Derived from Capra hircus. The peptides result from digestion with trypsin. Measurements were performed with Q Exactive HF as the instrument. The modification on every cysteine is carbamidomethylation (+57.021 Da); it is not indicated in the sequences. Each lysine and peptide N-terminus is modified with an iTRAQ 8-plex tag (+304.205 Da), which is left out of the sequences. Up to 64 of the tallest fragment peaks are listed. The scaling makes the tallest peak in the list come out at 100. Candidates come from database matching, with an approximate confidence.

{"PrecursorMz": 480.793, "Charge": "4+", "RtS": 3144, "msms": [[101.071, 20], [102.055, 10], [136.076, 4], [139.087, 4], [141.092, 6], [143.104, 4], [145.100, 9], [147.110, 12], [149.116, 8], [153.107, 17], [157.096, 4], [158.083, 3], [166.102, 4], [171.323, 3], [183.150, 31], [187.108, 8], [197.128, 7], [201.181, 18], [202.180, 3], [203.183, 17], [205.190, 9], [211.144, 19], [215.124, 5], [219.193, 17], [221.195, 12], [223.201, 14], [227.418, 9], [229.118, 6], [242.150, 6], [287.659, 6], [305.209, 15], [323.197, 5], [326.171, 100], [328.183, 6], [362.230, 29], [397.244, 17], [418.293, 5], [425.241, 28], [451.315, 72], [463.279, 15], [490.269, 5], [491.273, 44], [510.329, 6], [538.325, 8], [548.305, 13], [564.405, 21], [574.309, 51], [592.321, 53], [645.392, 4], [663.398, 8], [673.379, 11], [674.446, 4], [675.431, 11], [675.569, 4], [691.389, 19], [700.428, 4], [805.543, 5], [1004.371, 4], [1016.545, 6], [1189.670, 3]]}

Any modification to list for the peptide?
No, none to report.

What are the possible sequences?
{"GETVPLDVLQIK": "99%"}

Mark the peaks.
451.315 y1 | 564.405 y2 | 805.543 y4 | 510.329 y6++ | 362.230 b1 | 491.273 b2 | 592.321 b3 | 691.389 b4 | 1016.545 b7 | 674.446 y3-H2O | 675.431 y3-NH3 | 574.309 b3-H2O | 673.379 b4-H2O | 463.279 a2 | 663.398 a4 | 326.171 internal-PLD | 328.183 internal-LDV | 101.071 Q immonium | 102.055 E immonium | 305.209 intact tag

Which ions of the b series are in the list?
b1, b2, b3, b4 and b7.

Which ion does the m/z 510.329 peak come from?
The ion y6++ accounts for m/z 510.329: the last 6 residues (DVLQIK), charge 2+.

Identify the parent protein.
Acylglycerol kinase, mitochondrial (AGK, A0A452FRX8), residues 185 to 196 (not unique: other genes encoding it, 3).